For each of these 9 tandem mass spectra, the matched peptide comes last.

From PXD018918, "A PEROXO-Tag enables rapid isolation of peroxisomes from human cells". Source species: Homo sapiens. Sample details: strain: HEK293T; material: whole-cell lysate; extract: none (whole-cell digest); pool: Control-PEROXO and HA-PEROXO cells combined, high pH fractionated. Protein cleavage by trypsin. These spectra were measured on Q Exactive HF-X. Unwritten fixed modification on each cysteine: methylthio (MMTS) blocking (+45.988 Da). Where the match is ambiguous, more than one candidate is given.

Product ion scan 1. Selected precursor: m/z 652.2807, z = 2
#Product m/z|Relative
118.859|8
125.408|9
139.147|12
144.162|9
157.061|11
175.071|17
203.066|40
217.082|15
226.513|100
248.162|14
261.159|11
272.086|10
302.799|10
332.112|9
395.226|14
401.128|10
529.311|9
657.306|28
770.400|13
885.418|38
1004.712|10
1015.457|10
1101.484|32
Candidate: SDSEDICLFTK
Estimated probability: 99%
Observed mass: 1302.547 Da
Order not fixed by the main ion series: S1-D2, S3-E4, C7-L8, T10-K11
Marked peaks: 203.066 b2, 885.418 y7, 1101.484 y9, 657.306 y5, 175.071 a2, 217.082 int SE, 395.226 y3, 248.162 y2, 770.400 y6, 261.159 int LF, 272.086 b3-H2O, 401.128 b4-H2O

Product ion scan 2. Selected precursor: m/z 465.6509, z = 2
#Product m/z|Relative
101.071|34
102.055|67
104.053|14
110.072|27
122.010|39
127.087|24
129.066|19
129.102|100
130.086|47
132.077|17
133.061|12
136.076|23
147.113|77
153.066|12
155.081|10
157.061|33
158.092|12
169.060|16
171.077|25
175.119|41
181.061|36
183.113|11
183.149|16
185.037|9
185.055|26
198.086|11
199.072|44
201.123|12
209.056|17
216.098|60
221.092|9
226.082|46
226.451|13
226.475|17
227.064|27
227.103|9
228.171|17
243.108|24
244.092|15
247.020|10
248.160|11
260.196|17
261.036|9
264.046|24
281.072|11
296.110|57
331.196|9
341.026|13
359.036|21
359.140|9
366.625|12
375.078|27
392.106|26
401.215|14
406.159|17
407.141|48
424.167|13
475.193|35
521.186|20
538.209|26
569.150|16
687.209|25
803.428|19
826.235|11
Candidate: NECNQCK
Estimated probability: 98%
Observed mass: 929.287 Da
Order not fixed by the main ion series: N1-E2
Marked peaks: 129.102 y1-H2O, 147.113 y1, 102.055 imm. E, 216.098 a2, 296.110 y2, 407.141 y3-NH3, 130.086 y1-NH3, 226.082 b2-H2O, 101.071 imm. Q, 227.064 b2-NH3, 375.078 b3-H2O, 538.209 y4, 392.106 int CNQ, 687.209 y5, 521.186 y4-NH3, 406.159 y3-H2O, 244.092 b2, 424.167 y3

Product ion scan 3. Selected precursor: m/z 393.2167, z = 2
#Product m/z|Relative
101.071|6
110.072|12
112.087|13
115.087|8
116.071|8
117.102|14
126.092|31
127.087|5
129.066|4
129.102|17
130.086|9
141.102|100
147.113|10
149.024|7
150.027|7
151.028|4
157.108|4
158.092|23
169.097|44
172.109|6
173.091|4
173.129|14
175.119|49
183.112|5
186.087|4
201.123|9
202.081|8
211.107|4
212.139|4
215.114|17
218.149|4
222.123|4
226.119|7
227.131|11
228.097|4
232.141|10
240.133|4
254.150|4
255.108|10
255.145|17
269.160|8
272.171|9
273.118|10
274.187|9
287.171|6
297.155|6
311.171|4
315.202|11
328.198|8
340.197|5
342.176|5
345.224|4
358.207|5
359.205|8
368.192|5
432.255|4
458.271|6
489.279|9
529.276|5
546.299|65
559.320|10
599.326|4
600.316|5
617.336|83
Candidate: APAGGSLGR
Estimated probability: 99%
Observed mass: 784.419 Da
Order not fixed by the main ion series: A1-P2
Marked peaks: 141.102 a2, 617.336 y7, 546.299 y6, 175.119 y1, 169.097 b2, 158.092 y1-NH3, 215.114 y2-NH3, 173.129 int SL-CO, 112.087 imm. R-NH3, 232.141 y2, 273.118 int AGGS, 201.123 int SL, 489.279 y5, 328.198 y3-NH3, 269.160 a4, 202.081 int GGS, 226.119 int PAG, 297.155 b4, 101.071 int AG-CO, 529.276 y6-NH3, 183.112 int SL-H2O, 345.224 y3, 212.139 a3, 240.133 b3, 129.066 int AG, 432.255 y4, 599.326 y7-H2O, 186.087 int AGG, 222.123 b3-H2O, 157.108 y1-H2O

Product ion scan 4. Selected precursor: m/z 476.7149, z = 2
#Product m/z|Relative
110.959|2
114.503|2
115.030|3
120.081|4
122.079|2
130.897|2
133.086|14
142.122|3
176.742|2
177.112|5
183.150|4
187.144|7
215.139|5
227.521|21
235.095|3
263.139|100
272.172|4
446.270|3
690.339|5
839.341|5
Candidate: ICDEITGR
Estimated probability: 90%
Observed mass: 951.415 Da
Order not fixed by the main ion series: D3-E4, I5-R8
Marked peaks: 839.341 y7, 690.339 y6, 446.270 y4, 235.095 a2

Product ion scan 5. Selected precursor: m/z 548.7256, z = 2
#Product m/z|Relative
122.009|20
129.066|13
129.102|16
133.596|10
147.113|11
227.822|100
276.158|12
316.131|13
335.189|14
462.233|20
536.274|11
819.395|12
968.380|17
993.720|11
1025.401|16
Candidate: AGCDEIWEK
Estimated probability: 99%
Observed mass: 1095.437 Da
Order not fixed by the main ion series: D4-I6
Marked peaks: 462.233 y3, 968.380 y7, 129.102 y1-H2O, 1025.401 y8, 129.066 b2, 276.158 y2, 819.395 y6, 147.113 y1

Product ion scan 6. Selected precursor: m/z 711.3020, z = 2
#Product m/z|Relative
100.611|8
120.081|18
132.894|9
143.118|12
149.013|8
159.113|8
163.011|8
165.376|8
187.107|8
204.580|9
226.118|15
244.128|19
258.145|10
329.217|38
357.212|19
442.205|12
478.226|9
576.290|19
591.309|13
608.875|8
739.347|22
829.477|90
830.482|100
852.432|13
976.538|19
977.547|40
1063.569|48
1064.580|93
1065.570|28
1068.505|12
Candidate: CGFSELYSWQR
Estimated probability: 90%
Observed mass: 1420.589 Da
Order not fixed by the main ion series: C1-F3, S4-E5, S8-R11
Marked peaks: 739.347 y5, 576.290 y4, 120.081 imm. F, 852.432 y6, 1068.505 y8

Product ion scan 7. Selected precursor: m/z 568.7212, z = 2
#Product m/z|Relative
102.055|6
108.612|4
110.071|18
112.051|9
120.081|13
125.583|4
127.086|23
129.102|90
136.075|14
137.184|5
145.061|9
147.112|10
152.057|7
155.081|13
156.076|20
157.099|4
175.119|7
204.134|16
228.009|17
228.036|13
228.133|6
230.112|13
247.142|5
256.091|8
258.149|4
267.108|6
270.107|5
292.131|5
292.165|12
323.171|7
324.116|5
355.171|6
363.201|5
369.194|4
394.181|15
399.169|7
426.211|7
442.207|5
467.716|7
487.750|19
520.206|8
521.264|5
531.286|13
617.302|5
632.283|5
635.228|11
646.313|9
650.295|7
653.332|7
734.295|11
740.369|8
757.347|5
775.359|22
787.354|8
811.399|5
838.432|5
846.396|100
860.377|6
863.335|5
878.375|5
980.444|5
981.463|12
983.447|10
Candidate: GSEEVDSHCK
Estimated probability: 90%
Observed mass: 1135.428 Da
Order not fixed by the main ion series: G1-S2, S7-C9
Marked peaks: 129.102 y1-H2O, 110.071 imm. H, 635.228 y5, 734.295 y6, 147.112 y1, 145.061 b2, 256.091 b3-H2O, 520.206 y4, 102.055 imm. E, 863.335 y7

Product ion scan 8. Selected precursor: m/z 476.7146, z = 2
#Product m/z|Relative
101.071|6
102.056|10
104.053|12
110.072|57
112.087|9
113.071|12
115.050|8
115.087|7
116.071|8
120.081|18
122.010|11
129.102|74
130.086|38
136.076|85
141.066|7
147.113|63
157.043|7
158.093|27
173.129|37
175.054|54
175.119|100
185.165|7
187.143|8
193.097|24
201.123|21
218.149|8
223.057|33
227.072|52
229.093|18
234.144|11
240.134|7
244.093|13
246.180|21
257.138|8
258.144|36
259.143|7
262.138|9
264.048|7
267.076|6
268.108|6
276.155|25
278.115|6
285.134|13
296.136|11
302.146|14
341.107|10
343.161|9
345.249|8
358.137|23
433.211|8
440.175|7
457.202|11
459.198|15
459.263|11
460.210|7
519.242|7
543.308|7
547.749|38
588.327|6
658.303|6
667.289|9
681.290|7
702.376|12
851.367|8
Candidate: TCNNEVVK
Estimated probability: 99%
Observed mass: 951.415 Da
Order not fixed by the main ion series: N4-E5
Marked peaks: 129.102 y1-H2O, 147.113 y1, 130.086 y1-NH3, 223.057 a2, 246.180 y2, 702.376 y6, 102.056 imm. E, 851.367 y7, 345.249 y3, 588.327 y5

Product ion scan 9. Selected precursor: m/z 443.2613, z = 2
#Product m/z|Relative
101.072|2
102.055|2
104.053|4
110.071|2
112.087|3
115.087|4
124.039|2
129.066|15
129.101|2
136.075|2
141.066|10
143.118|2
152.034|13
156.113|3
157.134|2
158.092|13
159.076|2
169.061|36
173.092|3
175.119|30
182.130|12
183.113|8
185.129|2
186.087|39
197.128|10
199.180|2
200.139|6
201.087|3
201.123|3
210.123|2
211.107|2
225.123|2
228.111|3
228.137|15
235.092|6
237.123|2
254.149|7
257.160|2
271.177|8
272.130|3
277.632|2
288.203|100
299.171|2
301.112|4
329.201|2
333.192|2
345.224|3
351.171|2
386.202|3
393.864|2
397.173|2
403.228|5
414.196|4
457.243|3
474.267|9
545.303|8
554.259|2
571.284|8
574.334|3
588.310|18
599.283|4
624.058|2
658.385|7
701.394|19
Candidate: NLALEGLR
Estimated probability: 98%
Observed mass: 884.508 Da
Order not fixed by the main ion series: N1-L2
Marked peaks: 288.203 y2, 175.119 y1, 228.137 b2, 158.092 y1-NH3, 474.267 y4, 271.177 a3, 658.385 y6, 200.139 a2, 112.087 imm. R-NH3, 345.224 y3, 457.243 y4-NH3, 210.123 b2-H2O, 299.171 b3, 211.107 b2-NH3, 102.055 imm. E